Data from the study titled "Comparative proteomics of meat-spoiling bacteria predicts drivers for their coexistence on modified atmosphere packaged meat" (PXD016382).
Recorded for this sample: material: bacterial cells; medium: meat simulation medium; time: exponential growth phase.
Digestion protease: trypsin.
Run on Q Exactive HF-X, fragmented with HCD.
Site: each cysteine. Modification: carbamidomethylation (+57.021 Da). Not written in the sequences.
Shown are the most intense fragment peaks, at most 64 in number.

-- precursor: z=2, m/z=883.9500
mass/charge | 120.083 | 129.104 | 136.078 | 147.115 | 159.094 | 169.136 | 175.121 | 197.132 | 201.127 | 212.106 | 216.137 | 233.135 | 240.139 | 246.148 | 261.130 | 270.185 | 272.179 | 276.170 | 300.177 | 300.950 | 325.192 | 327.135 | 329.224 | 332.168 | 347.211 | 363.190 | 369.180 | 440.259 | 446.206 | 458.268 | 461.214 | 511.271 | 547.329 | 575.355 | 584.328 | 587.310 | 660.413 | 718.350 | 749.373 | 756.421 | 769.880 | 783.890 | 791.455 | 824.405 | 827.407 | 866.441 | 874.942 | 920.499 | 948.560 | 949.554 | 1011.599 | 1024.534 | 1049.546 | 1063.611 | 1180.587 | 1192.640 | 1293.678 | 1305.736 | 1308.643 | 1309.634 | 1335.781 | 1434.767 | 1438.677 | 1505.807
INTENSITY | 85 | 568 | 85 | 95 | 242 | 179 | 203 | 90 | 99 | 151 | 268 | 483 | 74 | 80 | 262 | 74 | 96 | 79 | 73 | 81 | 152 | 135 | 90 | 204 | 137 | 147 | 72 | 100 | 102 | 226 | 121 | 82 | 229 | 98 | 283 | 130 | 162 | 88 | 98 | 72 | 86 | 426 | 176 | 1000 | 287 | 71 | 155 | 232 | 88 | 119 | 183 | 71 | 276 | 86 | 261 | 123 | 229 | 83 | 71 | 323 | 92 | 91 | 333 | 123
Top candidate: ISKEEMEEMLSLATR - 0.99
Modified residues: none
Formula: C73H127N19O27S2
Theoretical neutral mass: 1765.8590 Da
Taxon: Brochothrix thermosphacta
Order not fixed by the main ion series: S11-L12
Peak identities: 175.121 -> y1, 276.170 -> y2, 347.211 -> y3, 547.329 -> y5, 660.413 -> y6, 791.455 -> y7, 920.499 -> y8, 1049.546 -> y9, 1180.587 -> y10, 1309.634 -> y11, 1438.677 -> y12, 783.890 -> y13^2+, 827.407 -> y14^2+, 201.127 -> b2, 329.224 -> b3, 458.268 -> b4, 587.310 -> b5, 718.350 -> b6, 440.259 -> b4-18, 874.942 -> precursor-18^2+, 332.168 -> int MLS, 461.214 -> int EMLS